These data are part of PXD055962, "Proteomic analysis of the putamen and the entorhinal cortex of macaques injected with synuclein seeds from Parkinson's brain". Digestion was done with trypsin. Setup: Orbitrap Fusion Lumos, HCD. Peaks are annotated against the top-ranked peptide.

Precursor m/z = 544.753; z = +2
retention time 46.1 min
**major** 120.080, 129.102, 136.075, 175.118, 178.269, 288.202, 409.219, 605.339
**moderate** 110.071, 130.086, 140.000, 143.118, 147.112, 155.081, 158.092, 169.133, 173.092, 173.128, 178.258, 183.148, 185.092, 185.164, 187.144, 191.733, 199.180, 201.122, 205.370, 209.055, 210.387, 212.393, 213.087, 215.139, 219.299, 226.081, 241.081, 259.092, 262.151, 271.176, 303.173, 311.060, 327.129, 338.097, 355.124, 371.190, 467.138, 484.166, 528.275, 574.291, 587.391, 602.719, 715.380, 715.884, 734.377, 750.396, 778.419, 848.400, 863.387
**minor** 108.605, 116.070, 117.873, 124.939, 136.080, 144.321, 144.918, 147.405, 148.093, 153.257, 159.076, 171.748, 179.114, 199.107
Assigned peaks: 175.118 -> y1 | 262.151 -> y2 | 409.219 -> y3 | 605.339 -> y5 | 303.173 -> y5 2+ | 734.377 -> y6 | 226.081 -> b2 | 355.124 -> b3 | 484.166 -> b4 | 158.092 -> y1-NH3 | 209.055 -> b2-NH3 | 338.097 -> b3-NH3 | 467.138 -> b4-NH3 | 327.129 -> a3 | 120.080 -> imm(F)
Call: [Gln->pyro-Glu]-QNEEPVFSR (almost certain, 99%)
Modifications: cyclisation to pyroglutamate on the N-terminus
Share of listed intensity explained: 37%
Bond coverage: 6 of 8
Source protein: Dipeptidyl peptidase like 10 (DPP10, A0A2I3N9R2)
Protein positions: 375-383
Observed mass: 1087.491 Da